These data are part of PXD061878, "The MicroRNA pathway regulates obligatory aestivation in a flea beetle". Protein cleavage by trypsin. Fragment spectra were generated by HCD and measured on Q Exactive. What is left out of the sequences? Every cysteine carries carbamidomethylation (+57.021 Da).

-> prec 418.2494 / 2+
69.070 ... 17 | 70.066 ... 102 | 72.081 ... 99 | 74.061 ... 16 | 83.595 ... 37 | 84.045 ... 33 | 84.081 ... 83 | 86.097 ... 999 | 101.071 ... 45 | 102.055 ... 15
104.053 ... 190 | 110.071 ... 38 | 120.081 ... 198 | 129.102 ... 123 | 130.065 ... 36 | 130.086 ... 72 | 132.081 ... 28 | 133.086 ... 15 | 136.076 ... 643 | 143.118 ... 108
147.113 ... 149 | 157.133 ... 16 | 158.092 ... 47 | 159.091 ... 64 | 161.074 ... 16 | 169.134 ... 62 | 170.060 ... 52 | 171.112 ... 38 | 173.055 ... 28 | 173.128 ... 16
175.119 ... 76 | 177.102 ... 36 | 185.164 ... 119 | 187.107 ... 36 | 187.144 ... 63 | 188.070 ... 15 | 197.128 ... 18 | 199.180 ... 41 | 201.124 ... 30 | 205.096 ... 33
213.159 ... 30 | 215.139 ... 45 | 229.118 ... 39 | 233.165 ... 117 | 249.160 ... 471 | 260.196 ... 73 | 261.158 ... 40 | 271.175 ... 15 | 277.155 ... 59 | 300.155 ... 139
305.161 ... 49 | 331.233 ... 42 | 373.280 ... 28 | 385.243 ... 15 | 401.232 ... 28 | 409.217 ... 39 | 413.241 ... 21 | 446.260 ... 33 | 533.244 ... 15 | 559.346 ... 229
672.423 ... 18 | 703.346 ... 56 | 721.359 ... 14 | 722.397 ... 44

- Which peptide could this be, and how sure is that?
  YIIDAIK
Confidence: firm, 99%

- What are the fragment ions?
  84.081 (K-17 immonium); 86.097 (L/I immonium); 129.102 (y1-18); 130.086 (y1-17); 136.076 (Y immonium); 147.113 (y1); 201.124 (internal-ID-28); 229.118 (internal-ID); 249.160 (a2); 260.196 (y2); 271.175 (y5-18^2+); 277.155 (b2); 300.155 (internal-IDA); 331.233 (y3); 413.241 (internal-IIDA); 446.260 (y4); 559.346 (y5); 672.423 (y6)

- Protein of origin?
  P-type Cu(+) transporter (PSYICH_LOCUS12085, A0A9P0D5W5), residues 369 to 375.